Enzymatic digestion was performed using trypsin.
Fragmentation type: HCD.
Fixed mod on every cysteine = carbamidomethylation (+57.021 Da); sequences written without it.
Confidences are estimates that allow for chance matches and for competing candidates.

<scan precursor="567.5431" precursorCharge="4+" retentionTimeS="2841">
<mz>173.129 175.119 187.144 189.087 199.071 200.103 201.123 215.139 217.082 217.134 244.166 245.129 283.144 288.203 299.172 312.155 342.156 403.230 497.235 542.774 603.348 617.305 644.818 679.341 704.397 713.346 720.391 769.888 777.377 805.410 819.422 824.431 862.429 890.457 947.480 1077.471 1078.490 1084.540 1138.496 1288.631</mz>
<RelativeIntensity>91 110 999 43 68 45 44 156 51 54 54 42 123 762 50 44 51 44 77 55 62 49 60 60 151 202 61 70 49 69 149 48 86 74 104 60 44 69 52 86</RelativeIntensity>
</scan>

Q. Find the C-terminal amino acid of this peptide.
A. That is arginine (R).

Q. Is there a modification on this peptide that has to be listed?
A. Nope.

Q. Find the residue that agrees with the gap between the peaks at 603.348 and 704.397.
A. The peaks are 101.049 apart, matching threonine (T) with residue mass 101.048.

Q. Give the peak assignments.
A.
| m/z | ion |
|---|---|
| 173.13 | SL-28 internal |
| 175.12 | y1 |
| 187.14 | a2 |
| 189.09 | ES-28 internal |
| 199.07 | ES-18 internal |
| 201.12 | SL internal |
| 215.14 | b2 |
| 217.08 | ES internal |
| 288.20 | y2 |
| 299.17 | LNA internal |
| 342.16 | HGF internal |
| 403.23 | y3 |
| 542.77 | y9(2+) |
| 603.35 | y5 |
| 644.82 | y11(2+) |
| 704.40 | y6 |
| 713.35 | y12(2+) |
| 769.89 | y13(2+) |
| 805.41 | y14(2+) |
| 819.42 | y7 |
| 862.43 | y15(2+) |
| 947.48 | y8 |
| 1084.54 | y9 |
| 1288.63 | y11 |

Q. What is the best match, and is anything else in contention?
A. TIESLNALHGFHQDTTVDLR - 0.99